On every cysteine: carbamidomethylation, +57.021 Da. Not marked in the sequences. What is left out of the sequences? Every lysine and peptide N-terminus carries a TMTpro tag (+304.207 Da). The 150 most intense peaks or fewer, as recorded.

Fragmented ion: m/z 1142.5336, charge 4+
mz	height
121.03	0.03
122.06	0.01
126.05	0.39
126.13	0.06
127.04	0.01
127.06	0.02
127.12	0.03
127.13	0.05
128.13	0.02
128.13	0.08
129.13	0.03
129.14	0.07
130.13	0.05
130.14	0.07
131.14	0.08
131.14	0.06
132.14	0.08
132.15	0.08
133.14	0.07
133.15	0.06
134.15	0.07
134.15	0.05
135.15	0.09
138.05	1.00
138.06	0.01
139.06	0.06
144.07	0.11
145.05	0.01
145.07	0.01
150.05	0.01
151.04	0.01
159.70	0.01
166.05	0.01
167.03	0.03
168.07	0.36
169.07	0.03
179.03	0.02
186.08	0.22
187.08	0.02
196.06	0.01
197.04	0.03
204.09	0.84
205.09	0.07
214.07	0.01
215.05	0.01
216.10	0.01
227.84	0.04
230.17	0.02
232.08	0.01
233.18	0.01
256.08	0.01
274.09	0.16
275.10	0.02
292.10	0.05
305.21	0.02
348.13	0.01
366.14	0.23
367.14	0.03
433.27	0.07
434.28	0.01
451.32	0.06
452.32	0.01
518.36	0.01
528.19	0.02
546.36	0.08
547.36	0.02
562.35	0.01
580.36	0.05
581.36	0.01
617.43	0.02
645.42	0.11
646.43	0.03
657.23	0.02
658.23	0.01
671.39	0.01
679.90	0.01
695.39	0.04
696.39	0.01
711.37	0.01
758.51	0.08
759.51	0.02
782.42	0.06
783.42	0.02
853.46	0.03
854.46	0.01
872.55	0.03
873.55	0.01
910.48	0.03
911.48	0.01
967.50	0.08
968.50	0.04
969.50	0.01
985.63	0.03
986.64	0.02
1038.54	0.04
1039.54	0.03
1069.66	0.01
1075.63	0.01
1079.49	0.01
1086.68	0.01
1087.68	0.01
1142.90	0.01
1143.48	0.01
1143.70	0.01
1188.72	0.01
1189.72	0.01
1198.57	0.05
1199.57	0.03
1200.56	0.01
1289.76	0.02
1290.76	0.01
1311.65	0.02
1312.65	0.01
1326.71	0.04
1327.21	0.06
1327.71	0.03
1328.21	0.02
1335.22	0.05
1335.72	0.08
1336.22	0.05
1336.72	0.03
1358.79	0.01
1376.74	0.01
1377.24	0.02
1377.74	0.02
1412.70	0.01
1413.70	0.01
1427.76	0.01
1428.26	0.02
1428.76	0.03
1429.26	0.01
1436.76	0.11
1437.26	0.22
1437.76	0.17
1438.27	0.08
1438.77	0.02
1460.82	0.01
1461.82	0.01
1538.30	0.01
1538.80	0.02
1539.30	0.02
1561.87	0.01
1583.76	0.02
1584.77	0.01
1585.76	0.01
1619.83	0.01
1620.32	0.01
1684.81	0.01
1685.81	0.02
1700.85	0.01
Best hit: QLVLNLTGNTLCAGGASDEK with an N-glycan of about 1898 Da, composition not settled - highly likely
Precursor neutral mass: 4566.105 Da
Identified fragments:
| m/z | ion |
|---|---|
| 126.13 | reporter |
| 127.12 | reporter |
| 127.13 | reporter |
| 128.13 | reporter |
| 128.13 | reporter |
| 129.13 | reporter |
| 129.14 | reporter |
| 130.13 | reporter |
| 130.14 | reporter |
| 131.14 | reporter |
| 131.14 | reporter |
| 132.14 | reporter |
| 132.15 | reporter |
| 133.14 | reporter |
| 133.15 | reporter |
| 134.15 | reporter |
| 134.15 | reporter |
| 135.15 | reporter |
| 138.05 | HexNAc fragment |
| 139.06 | HexNAc fragment 13C |
| 144.07 | HexNAc fragment |
| 145.07 | HexNAc fragment 13C |
| 168.07 | HexNAc-2H2O |
| 169.07 | HexNAc-2H2O 13C |
| 186.08 | HexNAc-H2O |
| 187.08 | HexNAc-H2O 13C |
| 204.09 | HexNAc |
| 205.09 | HexNAc 13C |
| 216.10 | internal-NT |
| 274.09 | NeuAc-H2O |
| 275.10 | NeuAc-H2O 13C |
| 292.10 | NeuAc |
| 305.21 | cleaved tag |
| 366.14 | HexHexNAc |
| 367.14 | HexHexNAc 13C |
| 433.27 | b1 |
| 434.28 | b1 13C |
| 451.32 | y1 |
| 452.32 | y1 13C |
| 518.36 | a2 |
| 528.19 | Hex2HexNAc |
| 546.36 | b2 |
| 547.36 | b2 13C |
| 562.35 | y2-18 |
| 580.36 | y2 |
| 581.36 | y2 13C |
| 617.43 | a3 |
| 645.42 | b3 |
| 646.43 | b3 13C |
| 657.23 | HexHexNAcNeuAc |
| 658.23 | HexHexNAcNeuAc 13C |
| 695.39 | y3 |
| 696.39 | y3 13C |
| 758.51 | b4 |
| 759.51 | b4 13C |
| 782.42 | y4 |
| 783.42 | y4 13C |
| 853.46 | y5 |
| 854.46 | y5 13C |
| 872.55 | b5 |
| 873.55 | b5 13C |
| 910.48 | y6 |
| 911.48 | y6 13C |
| 967.50 | y7 |
| 968.50 | y7 13C |
| 969.50 | y7 13C2 |
| 985.63 | b6 |
| 986.64 | b6 13C |
| 1038.54 | y8 |
| 1039.54 | y8 13C |
| 1086.68 | b7 |
| 1087.68 | b7 13C |
| 1198.57 | y9 |
| 1199.57 | y9 13C |
| 1200.56 | y9 13C2 |
| 1311.65 | y10 |
| 1312.65 | y10 13C |
| 1335.22 | Y0^2 |
| 1335.72 | Y0^2 13C |
| 1336.22 | Y0^2 13C2 |
| 1336.72 | Y0^2 13C3 |
| 1412.70 | y11 |
| 1413.70 | y11 13C |
| 1436.76 | Y1^2 |
| 1437.26 | Y1^2 13C |
| 1437.76 | Y1^2 13C2 |
| 1438.27 | Y1^2 13C3 |
| 1583.76 | y13 |
| 1584.77 | y13 13C |
| 1585.76 | y13 13C2 |
| 1684.81 | y14 |
| 1685.81 | y14 13C |

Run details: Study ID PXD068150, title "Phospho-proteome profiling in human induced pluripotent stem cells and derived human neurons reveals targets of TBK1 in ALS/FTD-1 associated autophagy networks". Sample species: Homo sapiens. Protease for the digest: trypsin. Dissociation method: HCD.